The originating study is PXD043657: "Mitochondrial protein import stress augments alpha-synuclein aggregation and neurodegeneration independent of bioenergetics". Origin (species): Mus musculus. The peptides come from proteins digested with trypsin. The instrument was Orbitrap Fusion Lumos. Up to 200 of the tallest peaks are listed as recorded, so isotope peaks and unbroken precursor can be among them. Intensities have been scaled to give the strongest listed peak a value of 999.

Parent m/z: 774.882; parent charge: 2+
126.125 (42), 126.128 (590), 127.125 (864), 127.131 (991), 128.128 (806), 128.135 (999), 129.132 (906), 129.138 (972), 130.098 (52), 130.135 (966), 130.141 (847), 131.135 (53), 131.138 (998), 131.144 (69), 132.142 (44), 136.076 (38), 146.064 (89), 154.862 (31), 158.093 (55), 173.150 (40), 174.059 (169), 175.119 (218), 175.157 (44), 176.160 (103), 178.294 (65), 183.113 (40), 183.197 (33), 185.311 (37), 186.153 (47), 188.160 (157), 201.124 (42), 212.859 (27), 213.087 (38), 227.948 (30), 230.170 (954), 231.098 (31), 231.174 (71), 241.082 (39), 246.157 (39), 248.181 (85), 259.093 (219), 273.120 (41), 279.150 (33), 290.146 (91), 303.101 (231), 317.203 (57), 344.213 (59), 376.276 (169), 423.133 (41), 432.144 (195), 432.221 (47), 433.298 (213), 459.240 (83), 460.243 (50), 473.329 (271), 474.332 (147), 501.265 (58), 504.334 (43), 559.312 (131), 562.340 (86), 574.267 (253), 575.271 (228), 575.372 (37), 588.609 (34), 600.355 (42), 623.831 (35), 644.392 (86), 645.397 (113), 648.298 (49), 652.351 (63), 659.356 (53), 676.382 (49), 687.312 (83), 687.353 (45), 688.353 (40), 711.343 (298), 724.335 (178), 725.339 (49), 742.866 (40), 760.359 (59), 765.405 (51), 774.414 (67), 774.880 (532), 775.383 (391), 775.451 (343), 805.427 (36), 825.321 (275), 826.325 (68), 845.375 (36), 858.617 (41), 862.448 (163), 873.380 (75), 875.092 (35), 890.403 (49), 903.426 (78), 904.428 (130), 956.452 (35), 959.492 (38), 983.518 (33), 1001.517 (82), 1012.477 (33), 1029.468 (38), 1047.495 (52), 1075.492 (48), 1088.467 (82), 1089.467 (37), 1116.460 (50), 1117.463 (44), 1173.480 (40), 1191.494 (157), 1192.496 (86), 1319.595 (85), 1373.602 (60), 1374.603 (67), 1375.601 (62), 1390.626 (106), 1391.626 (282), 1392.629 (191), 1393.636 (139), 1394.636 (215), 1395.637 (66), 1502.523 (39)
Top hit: [+42.0106]-MEEVRGENEGK[+229.1629] [near certain]
Mods: acetylation on the N-terminus and a TMT 6/10/11-plex tag on K11 | Elemental formula: C60[13C]4H106N17[15N]O24S | Intensity explained: 65% | Precursor neutral mass: 1547.749 Da
Peaks accounted for: 376.276 -> y1; 433.298 -> y2; 562.340 -> y3; 676.382 -> y4; 805.427 -> y5; 862.448 -> y6; 559.312 -> y8++; 623.831 -> y9++; 174.059 -> b1; 303.101 -> b2; 432.144 -> b3; 687.312 -> b5; 873.380 -> b7; 1116.460 -> b9; 1173.480 -> b10; 659.356 -> y4-NH3; 1001.517 -> y7-NH3; 501.265 -> y7-NH3++; 146.064 -> a1; 1088.467 -> a9; 774.880 -> parent++; 230.170 -> cleaved tag; 126.125 -> tag reporter; 126.128 -> tag reporter; 127.125 -> tag reporter; 127.131 -> tag reporter; 128.128 -> tag reporter; 128.135 -> tag reporter; 129.132 -> tag reporter; 129.138 -> tag reporter; 130.135 -> tag reporter; 130.141 -> tag reporter; 131.135 -> tag reporter; 131.138 -> tag reporter; 131.144 -> tag reporter; 132.142 -> tag reporter 13C; 231.174 -> cleaved tag 13C; 775.383 -> parent++ 13C; 1089.467 -> a9 13C; 1117.463 -> b9 13C
Further peaks fit a co-eluting peptide: [+229.1629]-NDDITDGNPK[+229.1629], charge 2, m/z 773.91; its peaks: 459.240 -> b2; 473.329 -> y2; 574.267 -> b3; 644.392 -> y4; 687.353 -> b4; 903.426 -> b6